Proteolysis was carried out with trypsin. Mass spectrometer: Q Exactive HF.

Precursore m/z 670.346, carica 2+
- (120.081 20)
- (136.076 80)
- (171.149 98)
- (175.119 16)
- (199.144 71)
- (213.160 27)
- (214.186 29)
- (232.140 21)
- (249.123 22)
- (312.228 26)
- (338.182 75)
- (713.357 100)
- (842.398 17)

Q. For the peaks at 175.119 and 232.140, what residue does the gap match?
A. Gap of 57.021 observed, consistent with residue mass 57.021 for glycine (G).

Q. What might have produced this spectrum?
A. VVLADEPPTADGR (0.99)

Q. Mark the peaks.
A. 175.119: y(1) +R; 232.140: y(2) +G; 713.357: y(7); 842.398: y(8) +E; 199.144: b(2) +VV; 312.228: b(3) +L; 171.149: a(2); 213.160: internal-VL

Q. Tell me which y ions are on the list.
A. y1, y2, y7 and y8.

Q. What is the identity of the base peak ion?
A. For m/z 713.357, the assignment is y(7): the last 7 residues (PPTADGR), charge 1+.